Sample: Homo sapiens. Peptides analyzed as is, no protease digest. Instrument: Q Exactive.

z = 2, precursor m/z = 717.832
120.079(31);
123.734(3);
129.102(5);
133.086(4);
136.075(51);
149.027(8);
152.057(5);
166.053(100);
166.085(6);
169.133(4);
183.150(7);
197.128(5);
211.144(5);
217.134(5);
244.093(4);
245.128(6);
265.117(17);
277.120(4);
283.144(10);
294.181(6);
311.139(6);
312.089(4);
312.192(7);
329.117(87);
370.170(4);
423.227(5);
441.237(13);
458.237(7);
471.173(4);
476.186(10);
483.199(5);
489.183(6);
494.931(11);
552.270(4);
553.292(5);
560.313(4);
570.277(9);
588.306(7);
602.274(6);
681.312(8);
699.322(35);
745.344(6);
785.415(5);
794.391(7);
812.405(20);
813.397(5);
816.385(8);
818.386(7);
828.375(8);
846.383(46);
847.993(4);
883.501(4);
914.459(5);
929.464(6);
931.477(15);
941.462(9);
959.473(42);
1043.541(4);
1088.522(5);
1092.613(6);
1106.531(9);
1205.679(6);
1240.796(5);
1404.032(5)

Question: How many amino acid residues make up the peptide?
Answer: Residue count: 11.

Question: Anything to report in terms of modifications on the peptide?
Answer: Yes, the peptide is modified: oxidation on M11.

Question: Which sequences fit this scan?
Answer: FPLTEEEIFYM[Oxidation] (99%)

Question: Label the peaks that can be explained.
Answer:
y1: 166.053
y2: 329.117
Imm-Y: 136.075
b7: 846.383
b8: 959.473
int PLTEEE: 699.322
Imm-F: 120.079
y2-CH4SO: 265.117
a8: 931.477
int PLTE: 441.237
y3: 476.186
int FY-CO: 283.144
int PLTEE: 570.277
b8-H2O: 941.462
b9: 1106.531
b7-H2O: 828.375
int PL-CO: 183.150
b5: 588.306
int PLT: 312.192
int TEEE: 489.183
int FY: 311.139
b2: 245.128
int PLT-H2O: 294.181
int PL: 211.144
a2: 217.134
b9-H2O: 1088.522

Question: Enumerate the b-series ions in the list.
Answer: b2, b5, b7, b8 and b9.

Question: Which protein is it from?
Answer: EF-hand calcium-binding domain-containing protein 7 (EFCAB7, A8K855), residues 27 to 37.